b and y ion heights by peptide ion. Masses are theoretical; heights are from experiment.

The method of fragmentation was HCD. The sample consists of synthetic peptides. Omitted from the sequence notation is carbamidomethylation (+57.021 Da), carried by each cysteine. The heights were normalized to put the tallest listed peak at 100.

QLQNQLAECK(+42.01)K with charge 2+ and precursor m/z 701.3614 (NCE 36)
	677.329: 100 [y5]
	317.218: 78 [y2]
	477.249: 78 [y3]
	790.413: 58 [y6]
	242.150: 55 [b2]
	147.113: 49 [y1]
	606.292: 47 [y4]
	370.208: 28 [b3]
	1032.514: 14 [y8]
	1160.573: 12 [y9]
	484.251: 8 [b4]

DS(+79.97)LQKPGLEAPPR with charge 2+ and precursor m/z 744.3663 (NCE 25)
	836.462: 100 [y8]
	686.853: 30 [y12^2]
	440.262: 14 [y4]
	369.224: 12 [y3]
	964.557: 12 [y9]
	603.354: 11 [y11^2]
	482.782: 9 [y9^2]
	524.175: 7 [b4]
	546.812: 5 [y10^2]
	569.304: 3 [y5]
	652.270: 3 [b5]
	1092.616: 3 [y10]
	1119.508: 3 [b10]
	1048.471: 2 [b9]
	739.410: 1 [y7]

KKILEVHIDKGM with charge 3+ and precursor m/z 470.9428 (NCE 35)
	129.102: 100 [b2^2]
	350.676: 32 [y6^2]
	150.058: 16 [y1]
	400.210: 14 [y7^2]
	450.202: 14 [y4]
	563.286: 14 [y5]
	577.816: 14 [y10^2]
	335.175: 13 [y3]
	521.273: 13 [y9^2]
	700.345: 12 [y6]
	641.863: 11 [y11^2]
	207.080: 10 [y2]
	257.197: 7 [b2]
	424.771: 5 [b7^2]
	464.731: 5 [y8^2]
	538.827: 5 [b9^2]
	928.456: 5 [y8]
	1041.540: 5 [y9]
	370.281: 4 [b3]
	612.408: 4 [b5]
	799.413: 4 [y7]
	242.186: 3 [b4^2]
	711.476: 3 [b6]
	631.385: 2 [b11^2]
	481.313: 1 [b8^2]
	483.365: 1 [b4]

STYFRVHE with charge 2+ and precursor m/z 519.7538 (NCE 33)
	850.421: 100 [y6]
	687.357: 81 [y5]
	425.714: 34 [y6^2]
	285.119: 32 [y2]
	655.320: 32 [b5]
	540.289: 27 [y4]
	189.087: 26 [b2]
	476.238: 21 [y7^2]
	754.388: 21 [b6]
	446.227: 10 [b7^2]
	148.060: 9 [y1]
	951.468: 7 [y7]
	384.188: 5 [y3]
	891.447: 5 [b7]
	344.182: 3 [y5^2]
	328.164: 2 [b5^2]
	352.150: 2 [b3]

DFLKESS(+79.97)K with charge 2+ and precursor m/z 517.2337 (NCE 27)
	263.103: 100 [b2]
	633.324: 47 [b5]
	376.187: 31 [b3]
	771.365: 25 [y6]
	147.113: 24 [y1]
	658.281: 19 [y5]
	504.282: 11 [b4]
	720.356: 6 [b6]
	386.186: 4 [y6^2]

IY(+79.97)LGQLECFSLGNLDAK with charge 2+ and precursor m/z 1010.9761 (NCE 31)
	357.121: 100 [b2]
	617.325: 33 [y6]
	1124.541: 33 [y10]
	1253.583: 33 [y11]
	470.205: 32 [b3]
	817.441: 32 [y8]
	1366.667: 28 [y12]
	964.510: 20 [y9]
	1551.747: 20 [y14]
	655.285: 18 [b5]
	730.409: 14 [y7]
	218.150: 13 [y2]
	527.227: 12 [b4]
	333.177: 10 [y3]
	768.369: 7 [b6]
	147.113: 6 [y1]
	560.304: 6 [y5]
	1664.831: 6 [y15]
	446.261: 4 [y4]
	897.412: 3 [b7]
	1494.726: 2 [y13]

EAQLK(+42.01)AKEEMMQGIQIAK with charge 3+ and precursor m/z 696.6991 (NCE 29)
	629.398: 100 [y6]
	757.457: 71 [y7]
	888.497: 63 [y8]
	823.934: 58 [y14^2]
	880.476: 53 [y15^2]
	738.881: 50 [y13^2]
	147.113: 35 [y1]
	218.150: 33 [y2]
	703.363: 25 [y12^2]
	329.146: 24 [b3]
	331.234: 22 [y3]
	459.293: 21 [y4]
	1277.623: 18 [y11]
	1019.538: 11 [y9]
	201.087: 9 [b2]
	683.372: 9 [b6]
	1069.552: 9 [b9]
	572.377: 8 [y5]
	944.505: 8 [y16^2]
	444.752: 7 [y8^2]
	535.280: 7 [b9^2]

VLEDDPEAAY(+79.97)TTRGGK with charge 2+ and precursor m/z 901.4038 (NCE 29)
	615.779: 100 [y11^2]
	1230.551: 99 [y11]
	213.160: 38 [b2]
	572.256: 35 [b5]
	795.328: 33 [y14^2]
	1004.456: 33 [y9]
	933.419: 31 [y8]
	673.293: 23 [y12^2]
	851.870: 22 [y15^2]
	862.382: 21 [y7]
	730.806: 20 [y13^2]
	619.352: 14 [y6]
	1345.578: 12 [y12]
	342.202: 10 [b3]
	1460.605: 10 [y13]
	261.156: 9 [y3]
	457.229: 9 [b4]
	869.389: 8 [b8]
	1133.499: 8 [y10]
	798.352: 6 [b7]
	518.305: 5 [y5]
	940.426: 5 [b9]
	502.732: 4 [y9^2]
	1589.648: 4 [y14]
	417.257: 3 [y4]
	567.253: 3 [y10^2]
	1541.652: 3 [b13]
	147.113: 2 [y1]
	204.134: 2 [y2]
	669.309: 2 [b6]

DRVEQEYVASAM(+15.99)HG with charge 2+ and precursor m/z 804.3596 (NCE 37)
	213.098: 100 [y2]
	757.348: 24 [b6]
	920.411: 24 [b7]
	1248.585: 14 [b11]
	1019.479: 13 [b8]
	460.709: 10 [b7^2]
	500.246: 10 [b4]
	1090.516: 9 [b9]
	360.134: 7 [y3]
	1177.548: 7 [b10]
	510.243: 6 [b8^2]
	272.135: 5 [b2]
	518.203: 5 [y5]
	628.305: 5 [b5]
	589.240: 4 [y6]
	431.171: 3 [y4]
	371.204: 2 [b3]
	545.762: 2 [b9^2]
	1395.621: 2 [b12]
	688.308: 1 [y7]

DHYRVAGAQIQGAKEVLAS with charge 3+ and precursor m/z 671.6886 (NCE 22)
	671.870: 100 [y14^2]
	499.744: 25 [b9^2]
	918.989: 25 [b17^2]
	177.087: 18 [y2]
	556.286: 18 [b10^2]
	620.315: 18 [b11^2]
	862.447: 18 [b16^2]
	954.508: 14 [b18^2]
	106.050: 11 [y1]
	774.436: 11 [y8]
	684.344: 7 [b13^2]
	648.826: 4 [b12^2]
	812.913: 4 [b15^2]
	870.422: 4 [b8]
	902.494: 4 [y9]
	998.480: 4 [b9]

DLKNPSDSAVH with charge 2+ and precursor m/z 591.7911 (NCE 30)
	712.326: 100 [y7]
	156.077: 62 [y1]
	826.369: 60 [y8]
	471.256: 50 [b4]
	477.736: 41 [y9^2]
	534.278: 20 [y10^2]
	413.214: 15 [y4]
	255.145: 14 [y2]
	357.213: 14 [b3]
	1027.505: 12 [b10]
	615.273: 8 [y6]
	954.464: 6 [y9]
	770.368: 5 [b7]
	928.437: 5 [b9]
	229.118: 4 [b2]
	655.341: 4 [b6]
	528.241: 3 [y5]
	326.182: 2 [y3]
	356.667: 2 [y7^2]
	429.204: 2 [b8^2]